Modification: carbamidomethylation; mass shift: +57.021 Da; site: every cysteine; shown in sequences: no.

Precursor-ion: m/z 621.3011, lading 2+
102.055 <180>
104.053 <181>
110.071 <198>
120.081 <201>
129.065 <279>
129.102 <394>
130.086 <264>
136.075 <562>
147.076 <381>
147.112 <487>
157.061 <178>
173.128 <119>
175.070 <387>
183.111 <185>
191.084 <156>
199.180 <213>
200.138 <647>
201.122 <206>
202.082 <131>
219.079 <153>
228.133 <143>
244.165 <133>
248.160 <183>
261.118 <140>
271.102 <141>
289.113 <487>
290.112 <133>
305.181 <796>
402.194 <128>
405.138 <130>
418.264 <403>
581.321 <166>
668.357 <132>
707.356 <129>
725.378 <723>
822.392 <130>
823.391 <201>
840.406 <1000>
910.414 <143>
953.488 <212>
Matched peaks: 147.112 = y(1) +K, 248.160 = y(2) +T, 305.181 = y(3) +G, 418.264 = y(4) +I, 581.321 = y(5) +Y, 668.357 = y(6) +S, 725.378 = y(7) +G, 840.406 = y(8) +D, 953.488 = y(9) +L, 175.070 = b(2) +SS, 289.113 = b(3) +N, 402.194 = b(4) +L, 129.102 = y(1)-H2O, 130.086 = y(1)-NH3, 822.392 = y(8)-H2O, 157.061 = b(2)-H2O, 271.102 = b(3)-H2O, 147.076 = a(2), 261.118 = a(3), 200.138 = internal NL-CO, 202.082 = internal SN, 228.133 = internal NL, 136.075 = imm. Y
ID: SSNLDGSYIGTK (prob. 0.60) / SSNLDGSYLGTK (prob. 0.40)
Mass alone cannot separate the I and L versions.
Neutral mass: 1240.588 Da

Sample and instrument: Protease: trypsin. For these measurements the instrument was Q Exactive and fragmentation was done by HCD.